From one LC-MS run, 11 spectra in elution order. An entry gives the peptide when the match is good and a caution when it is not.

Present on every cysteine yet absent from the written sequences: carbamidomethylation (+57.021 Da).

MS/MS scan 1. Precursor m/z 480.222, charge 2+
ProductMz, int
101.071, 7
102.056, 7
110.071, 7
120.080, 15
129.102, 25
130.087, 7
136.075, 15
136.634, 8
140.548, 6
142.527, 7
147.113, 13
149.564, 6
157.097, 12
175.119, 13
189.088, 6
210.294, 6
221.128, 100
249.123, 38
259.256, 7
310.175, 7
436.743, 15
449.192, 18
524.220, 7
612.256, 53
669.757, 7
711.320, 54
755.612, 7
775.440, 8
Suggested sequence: unassigned

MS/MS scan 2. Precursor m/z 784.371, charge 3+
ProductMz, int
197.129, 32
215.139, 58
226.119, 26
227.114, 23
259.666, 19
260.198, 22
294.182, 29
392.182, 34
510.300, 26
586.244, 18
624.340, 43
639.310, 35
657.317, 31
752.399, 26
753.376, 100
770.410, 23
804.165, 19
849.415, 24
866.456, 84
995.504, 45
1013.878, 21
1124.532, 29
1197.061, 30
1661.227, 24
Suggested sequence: EINKGDINNDNEEIENSYIK
How sure: highly likely
Alternative assignments: none close
Modifications: none
Formula: C98H155N27O40
Bond coverage: 9 of 19
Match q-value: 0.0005
Matched peaks: 260.198 -> y2, 510.300 -> y4, 624.340 -> y5, 753.376 -> y6, 866.456 -> y7, 995.504 -> y8, 1124.532 -> y9, 657.317 -> b6, 770.410 -> b7, 639.310 -> b6-H2O, 752.399 -> b7-H2O, 215.139 -> a2

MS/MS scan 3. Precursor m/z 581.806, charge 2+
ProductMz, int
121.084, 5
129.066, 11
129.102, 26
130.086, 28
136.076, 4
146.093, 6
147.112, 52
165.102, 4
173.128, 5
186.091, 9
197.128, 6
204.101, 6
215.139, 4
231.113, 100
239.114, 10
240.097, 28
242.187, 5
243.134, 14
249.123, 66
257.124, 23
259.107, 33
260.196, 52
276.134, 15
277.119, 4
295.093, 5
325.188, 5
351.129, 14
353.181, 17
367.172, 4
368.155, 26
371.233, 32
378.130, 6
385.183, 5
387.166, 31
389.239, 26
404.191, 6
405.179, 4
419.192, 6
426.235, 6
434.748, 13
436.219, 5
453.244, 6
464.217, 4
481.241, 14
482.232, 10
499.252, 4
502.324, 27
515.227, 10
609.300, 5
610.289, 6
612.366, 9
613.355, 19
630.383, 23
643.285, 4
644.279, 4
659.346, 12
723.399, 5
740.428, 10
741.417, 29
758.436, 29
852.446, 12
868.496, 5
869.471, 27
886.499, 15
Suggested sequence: EFQQQIELK
How sure: almost certain
Alternative assignments: none close
Modifications: none
Formula: C52H83N13O17
Bond coverage: 7 of 8
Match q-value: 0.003
Matched peaks: 147.112 -> y1, 260.196 -> y2, 389.239 -> y3, 502.324 -> y4, 630.383 -> y5, 758.436 -> y6, 886.499 -> y7, 277.119 -> b2, 405.179 -> b3, 129.102 -> y1-H2O, 130.086 -> y1-NH3, 242.187 -> y2-H2O, 371.233 -> y3-H2O, 612.366 -> y5-H2O, 613.355 -> y5-NH3, 740.428 -> y6-H2O, 741.417 -> y6-NH3, 868.496 -> y7-H2O, 869.471 -> y7-NH3, 434.748 -> y7-H2O²⁺, 259.107 -> b2-H2O, 387.166 -> b3-H2O, 515.227 -> b4-H2O, 643.285 -> b5-H2O, 249.123 -> a2, 215.139 -> IE-CO internal, 243.134 -> IE internal, 257.124 -> QQ internal, 276.134 -> FQ internal, 385.183 -> QQQ internal, 404.191 -> FQQ internal, 499.252 -> QQIE internal

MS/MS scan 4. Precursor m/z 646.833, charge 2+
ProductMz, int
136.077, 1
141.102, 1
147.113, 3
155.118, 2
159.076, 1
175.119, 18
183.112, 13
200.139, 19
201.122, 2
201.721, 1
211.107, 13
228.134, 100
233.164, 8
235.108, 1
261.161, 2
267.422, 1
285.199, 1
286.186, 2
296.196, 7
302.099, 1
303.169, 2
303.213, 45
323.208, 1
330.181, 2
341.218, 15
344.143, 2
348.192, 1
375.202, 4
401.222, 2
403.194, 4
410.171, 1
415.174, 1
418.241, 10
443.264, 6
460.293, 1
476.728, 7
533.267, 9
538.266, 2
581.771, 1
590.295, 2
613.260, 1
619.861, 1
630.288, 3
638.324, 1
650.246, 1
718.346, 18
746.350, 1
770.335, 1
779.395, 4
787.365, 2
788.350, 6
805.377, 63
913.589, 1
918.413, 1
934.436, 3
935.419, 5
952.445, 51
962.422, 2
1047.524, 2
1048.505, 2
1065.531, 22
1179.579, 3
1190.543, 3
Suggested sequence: unknown

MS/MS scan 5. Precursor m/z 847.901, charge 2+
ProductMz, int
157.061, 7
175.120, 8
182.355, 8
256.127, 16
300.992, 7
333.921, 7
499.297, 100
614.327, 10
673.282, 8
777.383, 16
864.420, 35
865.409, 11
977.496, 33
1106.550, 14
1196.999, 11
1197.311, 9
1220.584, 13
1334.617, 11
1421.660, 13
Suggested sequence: SSVSNNELSYDPINR
How sure: almost certain
Alternative assignments: none close
Modifications: none
Formula: C70H111N21O28
Bond coverage: 10 of 14
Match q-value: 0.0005
Matched peaks: 175.120 -> y1, 499.297 -> y4, 614.327 -> y5, 777.383 -> y6, 864.420 -> y7, 977.496 -> y8, 1106.550 -> y9, 1220.584 -> y10, 1334.617 -> y11, 1421.660 -> y12, 157.061 -> b2-H2O, 256.127 -> b3-H2O

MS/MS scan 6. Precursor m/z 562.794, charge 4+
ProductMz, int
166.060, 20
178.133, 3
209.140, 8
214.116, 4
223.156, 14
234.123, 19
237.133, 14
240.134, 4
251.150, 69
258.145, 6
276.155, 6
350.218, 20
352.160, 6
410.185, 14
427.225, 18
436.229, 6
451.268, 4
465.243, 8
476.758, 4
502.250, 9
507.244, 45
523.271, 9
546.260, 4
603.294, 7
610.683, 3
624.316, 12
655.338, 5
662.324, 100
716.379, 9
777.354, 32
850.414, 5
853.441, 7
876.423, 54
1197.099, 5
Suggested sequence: unknown
A peptide near this m/z would explain some peaks: LHVDPENFR/2 at m/z 563.79, with 251.150 -> b2, 350.218 -> b3, 436.229 -> y3, 465.243 -> b4, 662.324 -> y5, 777.354 -> y6, 876.423 -> y7

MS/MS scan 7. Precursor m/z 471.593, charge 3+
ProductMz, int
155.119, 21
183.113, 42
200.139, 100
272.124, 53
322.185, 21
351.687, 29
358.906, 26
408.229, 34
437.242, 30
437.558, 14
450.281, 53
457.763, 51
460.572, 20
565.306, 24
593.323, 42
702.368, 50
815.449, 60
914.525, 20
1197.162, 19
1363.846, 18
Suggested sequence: NLGDVVLHDFRK
How sure: almost certain
Alternative assignments: none close
Modifications: none
Formula: C63H101N19O18
Bond coverage: 6 of 11
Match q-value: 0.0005
Matched peaks: 450.281 -> y3, 565.306 -> y4, 702.368 -> y5, 351.687 -> y5²⁺, 815.449 -> y6, 408.229 -> y6²⁺, 914.525 -> y7, 457.763 -> y7²⁺, 593.323 -> y10²⁺, 200.139 -> a2, 272.124 -> GDV internal

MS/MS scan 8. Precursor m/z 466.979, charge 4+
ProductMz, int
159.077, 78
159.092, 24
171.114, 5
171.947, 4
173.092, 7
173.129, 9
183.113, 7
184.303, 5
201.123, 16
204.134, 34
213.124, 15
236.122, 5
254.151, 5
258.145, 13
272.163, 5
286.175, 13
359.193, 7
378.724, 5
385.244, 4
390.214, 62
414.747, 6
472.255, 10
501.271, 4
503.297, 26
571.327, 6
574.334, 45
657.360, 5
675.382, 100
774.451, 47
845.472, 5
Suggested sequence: unassigned

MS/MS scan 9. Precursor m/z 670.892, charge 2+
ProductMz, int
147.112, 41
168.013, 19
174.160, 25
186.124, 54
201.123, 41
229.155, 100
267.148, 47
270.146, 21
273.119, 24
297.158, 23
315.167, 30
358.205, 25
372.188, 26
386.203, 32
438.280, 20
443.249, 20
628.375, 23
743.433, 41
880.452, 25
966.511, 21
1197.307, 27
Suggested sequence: unassigned

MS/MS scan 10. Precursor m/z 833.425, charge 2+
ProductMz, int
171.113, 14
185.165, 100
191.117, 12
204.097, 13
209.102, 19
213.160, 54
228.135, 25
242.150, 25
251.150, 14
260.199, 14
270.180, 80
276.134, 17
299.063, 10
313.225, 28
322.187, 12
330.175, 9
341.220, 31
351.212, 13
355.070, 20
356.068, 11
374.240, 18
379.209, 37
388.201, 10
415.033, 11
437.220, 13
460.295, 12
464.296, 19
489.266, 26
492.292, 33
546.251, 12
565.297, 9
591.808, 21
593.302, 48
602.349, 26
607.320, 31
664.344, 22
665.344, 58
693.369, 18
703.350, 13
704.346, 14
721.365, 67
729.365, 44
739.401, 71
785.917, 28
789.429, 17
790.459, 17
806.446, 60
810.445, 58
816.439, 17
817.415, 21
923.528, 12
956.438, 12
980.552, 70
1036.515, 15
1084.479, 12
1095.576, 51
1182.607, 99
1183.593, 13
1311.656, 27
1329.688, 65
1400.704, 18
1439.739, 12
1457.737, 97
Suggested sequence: unknown

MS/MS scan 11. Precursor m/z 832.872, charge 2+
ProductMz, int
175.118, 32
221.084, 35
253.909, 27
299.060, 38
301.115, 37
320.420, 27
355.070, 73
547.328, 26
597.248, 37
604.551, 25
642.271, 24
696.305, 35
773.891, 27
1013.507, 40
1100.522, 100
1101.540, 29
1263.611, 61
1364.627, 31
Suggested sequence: NGETYSGFLVFCDR
How sure: highly likely
Alternative assignments: none close
Modifications: only the fixed ones
Formula: C73H105N19O24S
Bond coverage: 6 of 13
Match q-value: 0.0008
Matched peaks: 175.118 -> y1, 597.248 -> y4, 696.305 -> y5, 1013.507 -> y8, 1100.522 -> y9, 1364.627 -> y11, 301.115 -> b3

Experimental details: BioID proximity labelling in gametocytes, streptavidin enrichment of biotinylated proteins, then LC-MS/MS proteomics. The sample: organism: Plasmodium falciparum. Proteins were subjected to digestion with trypsin. Dissociation method: HCD.